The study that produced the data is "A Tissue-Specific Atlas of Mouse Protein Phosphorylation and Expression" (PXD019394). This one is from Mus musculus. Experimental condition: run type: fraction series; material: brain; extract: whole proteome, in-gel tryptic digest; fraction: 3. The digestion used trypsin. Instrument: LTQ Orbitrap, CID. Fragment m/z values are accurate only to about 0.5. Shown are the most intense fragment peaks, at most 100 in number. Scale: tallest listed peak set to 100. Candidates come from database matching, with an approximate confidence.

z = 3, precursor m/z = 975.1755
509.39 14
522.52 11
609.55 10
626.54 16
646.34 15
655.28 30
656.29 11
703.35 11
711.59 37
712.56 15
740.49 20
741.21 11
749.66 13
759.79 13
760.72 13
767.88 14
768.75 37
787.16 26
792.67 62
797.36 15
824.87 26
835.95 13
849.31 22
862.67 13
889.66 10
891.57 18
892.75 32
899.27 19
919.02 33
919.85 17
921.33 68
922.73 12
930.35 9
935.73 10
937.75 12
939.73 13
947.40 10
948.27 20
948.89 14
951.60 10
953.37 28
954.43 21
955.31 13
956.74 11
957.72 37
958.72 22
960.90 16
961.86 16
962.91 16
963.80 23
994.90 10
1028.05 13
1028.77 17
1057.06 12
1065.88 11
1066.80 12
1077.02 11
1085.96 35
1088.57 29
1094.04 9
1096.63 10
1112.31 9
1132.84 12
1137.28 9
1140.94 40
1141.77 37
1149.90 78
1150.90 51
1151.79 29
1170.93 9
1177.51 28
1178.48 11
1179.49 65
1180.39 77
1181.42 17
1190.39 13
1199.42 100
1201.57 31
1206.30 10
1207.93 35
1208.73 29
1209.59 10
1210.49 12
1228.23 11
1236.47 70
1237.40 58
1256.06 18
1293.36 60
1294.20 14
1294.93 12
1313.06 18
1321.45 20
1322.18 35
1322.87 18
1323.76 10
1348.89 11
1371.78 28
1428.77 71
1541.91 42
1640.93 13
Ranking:
- EVANLVQDTLGSLPTIM[+15.9949]HVDDSLQAIK: probable, 90%
Elemental formula: C126H211N33O44S; Monoisotopic mass: 2922.5008 Da; Mass error: +1.3 ppm; Intensity explained: 19%; Backbone bonds with an ion: 9 of 26; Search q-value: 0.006; Protein match: Dedicator of cytokinesis protein 4 (Dock4, P59764); Species: Mus musculus; Precursor neutral mass: 2922.505 Da
Fragment annotation: 1199.42 y22^2, 1149.90 y21^2, 921.33 y17^2, 792.67 y14^2, 1085.96 y20^2, 892.75 y16^2, 849.31 y15^2, 1313.06 y24^2, 626.54 b6, 1028.05 y19^2